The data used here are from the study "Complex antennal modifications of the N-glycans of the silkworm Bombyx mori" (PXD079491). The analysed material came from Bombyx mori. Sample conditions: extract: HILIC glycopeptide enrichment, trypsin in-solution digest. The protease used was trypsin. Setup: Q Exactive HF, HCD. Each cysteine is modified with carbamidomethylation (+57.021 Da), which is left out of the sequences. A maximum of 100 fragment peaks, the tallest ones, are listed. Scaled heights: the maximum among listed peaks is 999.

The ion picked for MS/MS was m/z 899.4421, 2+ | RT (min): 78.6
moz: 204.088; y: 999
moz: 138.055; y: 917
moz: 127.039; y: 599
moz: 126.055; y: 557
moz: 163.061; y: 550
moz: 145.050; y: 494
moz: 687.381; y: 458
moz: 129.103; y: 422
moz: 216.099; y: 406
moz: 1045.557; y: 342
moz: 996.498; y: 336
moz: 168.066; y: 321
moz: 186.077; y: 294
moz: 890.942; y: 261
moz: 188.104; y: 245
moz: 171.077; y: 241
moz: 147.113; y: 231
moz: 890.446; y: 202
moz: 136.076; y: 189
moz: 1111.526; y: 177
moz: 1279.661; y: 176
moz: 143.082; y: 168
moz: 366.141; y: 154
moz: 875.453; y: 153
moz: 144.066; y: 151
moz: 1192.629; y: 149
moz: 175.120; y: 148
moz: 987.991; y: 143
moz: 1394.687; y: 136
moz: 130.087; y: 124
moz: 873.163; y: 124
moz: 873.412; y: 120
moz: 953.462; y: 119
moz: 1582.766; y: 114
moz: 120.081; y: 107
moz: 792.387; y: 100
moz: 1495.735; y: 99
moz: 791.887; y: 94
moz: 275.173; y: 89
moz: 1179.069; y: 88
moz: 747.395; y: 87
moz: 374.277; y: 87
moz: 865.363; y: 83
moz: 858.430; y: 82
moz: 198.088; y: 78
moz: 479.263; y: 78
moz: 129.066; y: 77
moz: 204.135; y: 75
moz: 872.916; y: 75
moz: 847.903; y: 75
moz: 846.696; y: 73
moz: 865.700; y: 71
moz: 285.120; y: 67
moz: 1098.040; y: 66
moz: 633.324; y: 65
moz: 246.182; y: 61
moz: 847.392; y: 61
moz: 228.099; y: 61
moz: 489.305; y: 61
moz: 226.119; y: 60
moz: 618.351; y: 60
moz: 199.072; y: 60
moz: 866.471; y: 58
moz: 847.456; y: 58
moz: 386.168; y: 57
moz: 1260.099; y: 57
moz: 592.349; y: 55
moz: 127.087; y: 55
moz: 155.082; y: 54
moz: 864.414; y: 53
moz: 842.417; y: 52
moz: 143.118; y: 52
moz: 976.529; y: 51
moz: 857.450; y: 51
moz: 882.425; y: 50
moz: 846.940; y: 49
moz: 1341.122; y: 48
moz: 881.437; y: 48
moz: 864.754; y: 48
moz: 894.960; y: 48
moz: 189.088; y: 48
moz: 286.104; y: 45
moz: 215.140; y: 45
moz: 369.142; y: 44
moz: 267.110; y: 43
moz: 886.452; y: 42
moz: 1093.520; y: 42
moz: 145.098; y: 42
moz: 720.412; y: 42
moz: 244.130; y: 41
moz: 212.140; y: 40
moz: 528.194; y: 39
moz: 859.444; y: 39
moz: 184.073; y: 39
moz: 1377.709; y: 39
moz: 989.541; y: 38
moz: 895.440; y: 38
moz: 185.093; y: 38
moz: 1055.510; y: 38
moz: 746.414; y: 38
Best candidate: NTSTDSFGIQEEDKVK
Match probability: 0.99
Mods: none; Precursor error: +14.9 ppm; Intensity explained: 26%; Protein's organism: Bombyx mori
Fragment ions: 129.103 = y1-H2O, 216.099 = b2, 1045.557 = y9, 188.104 = a2, 147.113 = y1, 1279.661 = y11, 875.453 = y7, 1192.629 = y10, 1394.687 = y12, 130.087 = y1-NH3, 1582.766 = y14, 120.081 = imm F, 792.387 = y14(2+) isotope, 1495.735 = y13, 791.887 = y14(2+), 747.395 = y6, 374.277 = y3, 858.430 = y7-NH3, 198.088 = b2-H2O, 285.120 = b3-H2O, 246.182 = y2, 489.305 = y4, 618.351 = y5, 199.072 = b2-NH3, 386.168 = b4-H2O, 842.417 = y15(2+), 286.104 = b3-NH3